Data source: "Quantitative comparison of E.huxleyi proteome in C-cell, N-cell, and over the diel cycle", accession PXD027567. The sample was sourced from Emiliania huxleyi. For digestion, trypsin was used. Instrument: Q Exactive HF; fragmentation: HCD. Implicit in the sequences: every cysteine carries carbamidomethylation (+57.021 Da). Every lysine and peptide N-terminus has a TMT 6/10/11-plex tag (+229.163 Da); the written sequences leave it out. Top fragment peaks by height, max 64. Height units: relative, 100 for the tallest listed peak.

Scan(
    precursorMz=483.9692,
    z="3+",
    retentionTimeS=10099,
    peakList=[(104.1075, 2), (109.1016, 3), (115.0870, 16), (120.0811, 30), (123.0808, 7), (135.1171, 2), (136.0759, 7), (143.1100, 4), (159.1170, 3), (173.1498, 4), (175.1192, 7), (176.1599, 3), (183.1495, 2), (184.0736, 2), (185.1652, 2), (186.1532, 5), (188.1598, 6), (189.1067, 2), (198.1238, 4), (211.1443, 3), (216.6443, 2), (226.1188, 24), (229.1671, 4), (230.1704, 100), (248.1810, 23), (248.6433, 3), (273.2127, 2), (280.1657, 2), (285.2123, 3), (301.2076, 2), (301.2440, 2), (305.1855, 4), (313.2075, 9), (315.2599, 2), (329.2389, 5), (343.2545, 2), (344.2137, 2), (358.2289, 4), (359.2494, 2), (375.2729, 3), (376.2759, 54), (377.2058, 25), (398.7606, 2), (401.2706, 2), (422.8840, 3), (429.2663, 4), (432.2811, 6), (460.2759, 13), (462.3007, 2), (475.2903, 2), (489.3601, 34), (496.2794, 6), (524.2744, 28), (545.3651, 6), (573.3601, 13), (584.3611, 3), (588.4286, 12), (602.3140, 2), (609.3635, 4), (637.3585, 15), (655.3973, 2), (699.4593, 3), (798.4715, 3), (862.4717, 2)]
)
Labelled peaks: 376.2759 (y1 +K), 489.3601 (y2 +I), 588.4286 (y3 +V), 377.2058 (b1 +M[Oxidation]), 524.2744 (b2 +F), 637.3585 (b3 +L), 862.4717 (b5 +PQ), 359.2494 (y1-NH3), 699.4593 (y4-NH3), 398.7606 (y5-NH3++), 460.2759 (b2-CH4SO), 573.3601 (b3-CH4SO), 798.4715 (b5-CH4SO), 496.2794 (a2), 609.3635 (a3), 120.0811 (immonium F), 230.1704 (tag ion)
Ranked matches:
  M[Oxidation]FLPQVIK - 0.99
Calculated monoisotopic mass: 1448.8831 Da
Mass error: +1.8 ppm
Share of listed intensity explained: 62%
Backbone bonds with an ion: 6 of 7
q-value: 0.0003
Organism: Emiliania huxleyi
Measured neutral mass: 1448.886 Da
Order not fixed by the main ion series: P4-Q5